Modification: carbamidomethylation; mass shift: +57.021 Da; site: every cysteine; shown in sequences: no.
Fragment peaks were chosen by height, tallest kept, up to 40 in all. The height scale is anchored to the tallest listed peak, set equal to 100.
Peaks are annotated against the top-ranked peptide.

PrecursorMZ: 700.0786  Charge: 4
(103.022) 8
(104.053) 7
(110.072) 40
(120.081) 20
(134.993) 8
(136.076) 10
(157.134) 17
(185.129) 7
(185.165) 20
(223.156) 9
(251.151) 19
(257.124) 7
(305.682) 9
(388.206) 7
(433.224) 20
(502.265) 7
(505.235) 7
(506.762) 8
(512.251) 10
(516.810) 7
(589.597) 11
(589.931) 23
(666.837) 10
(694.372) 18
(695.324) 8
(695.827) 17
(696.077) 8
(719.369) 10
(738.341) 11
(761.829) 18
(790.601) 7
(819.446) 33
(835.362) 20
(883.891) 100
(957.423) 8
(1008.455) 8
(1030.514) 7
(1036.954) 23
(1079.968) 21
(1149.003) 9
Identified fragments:
y14++: 883.891
imm(H): 110.072
y14+++ iso1: 589.931
y18++: 1079.968
b8-H2O++: 433.224
imm(F): 120.081
y13++: 835.362
b2: 251.151
y12++: 761.829
y14+++: 589.597
imm(Y): 136.076
a2: 223.156
prec-H2O++++: 695.324
b9-H2O++: 506.762
y15++: 957.423
b9: 1030.514
b3: 388.206
Top candidate: HLHIHSGTFPFTCQYCSYGATRR via the M+1 peak (prob. 90%)
Protein match: Zinc finger protein 518A (ZNF518A, Q6AHZ1)

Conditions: This one is from Homo sapiens. Conditions of this sample: strain: U2OS; material: cells; method: Q Exactive HF. Enzyme: trypsin. Precursor fragmentation: HCD.